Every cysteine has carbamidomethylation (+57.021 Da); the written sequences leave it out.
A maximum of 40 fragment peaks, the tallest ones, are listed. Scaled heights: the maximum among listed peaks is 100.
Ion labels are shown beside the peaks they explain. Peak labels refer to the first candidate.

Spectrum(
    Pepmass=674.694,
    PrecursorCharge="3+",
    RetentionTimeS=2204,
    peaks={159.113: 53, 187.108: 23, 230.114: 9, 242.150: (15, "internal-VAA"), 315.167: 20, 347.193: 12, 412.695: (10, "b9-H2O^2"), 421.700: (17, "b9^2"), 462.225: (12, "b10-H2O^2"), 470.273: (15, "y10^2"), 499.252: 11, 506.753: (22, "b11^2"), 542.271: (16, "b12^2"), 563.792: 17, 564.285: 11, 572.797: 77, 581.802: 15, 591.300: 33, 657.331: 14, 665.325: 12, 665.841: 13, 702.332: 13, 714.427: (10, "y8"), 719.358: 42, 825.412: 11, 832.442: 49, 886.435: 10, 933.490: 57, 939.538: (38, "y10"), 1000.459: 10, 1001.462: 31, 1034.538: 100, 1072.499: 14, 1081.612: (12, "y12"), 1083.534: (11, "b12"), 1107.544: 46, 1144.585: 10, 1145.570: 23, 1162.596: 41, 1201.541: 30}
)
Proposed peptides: {"HGAPGPSHTVAAPQAAAAAALR": "60%"}
Another precursor seems to contribute: SVQTTLQTDEVK (2+, m/z 674.85): b2 187.108, b3 315.167, y5 591.300, y6 719.358, y7 832.442, y8 933.490, y9 1034.538, y10 1162.596

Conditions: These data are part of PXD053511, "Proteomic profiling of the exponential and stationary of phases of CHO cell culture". Sample origin: Cricetulus griseus. Sample details: strain: CHO-K1GS (non-antibody producing); material: cell pellet; medium: CD FortiCHO with 4 mM L-glutamine; treatment: cycloheximide before harvest; dose: 100 µg/ml for 5 min; time: 96 h (exponential phase). Enzyme: trypsin. MS instrument: Orbitrap Eclipse | fragmentation: HCD.